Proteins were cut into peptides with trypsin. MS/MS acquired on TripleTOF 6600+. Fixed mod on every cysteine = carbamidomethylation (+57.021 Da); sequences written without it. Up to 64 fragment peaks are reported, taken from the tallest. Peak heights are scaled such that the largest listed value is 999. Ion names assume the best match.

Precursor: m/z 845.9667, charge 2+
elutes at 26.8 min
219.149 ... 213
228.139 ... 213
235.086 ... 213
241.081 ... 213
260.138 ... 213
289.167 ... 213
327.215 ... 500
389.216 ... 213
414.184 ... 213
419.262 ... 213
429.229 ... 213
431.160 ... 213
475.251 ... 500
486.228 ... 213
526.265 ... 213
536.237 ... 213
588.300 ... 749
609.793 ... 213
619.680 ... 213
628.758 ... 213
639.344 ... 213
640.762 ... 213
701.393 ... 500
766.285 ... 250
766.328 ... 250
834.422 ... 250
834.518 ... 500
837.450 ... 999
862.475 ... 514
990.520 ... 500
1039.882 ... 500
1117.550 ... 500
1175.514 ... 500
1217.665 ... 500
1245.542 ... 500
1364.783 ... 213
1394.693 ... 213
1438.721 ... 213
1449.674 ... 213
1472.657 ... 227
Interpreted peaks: 289.167 -> y2, 990.520 -> y8, 1217.665 -> y10, 701.393 -> b6, 837.450 -> prec-NH3++
Proposed peptide: LVNFNIKPIFTDNR [0.60]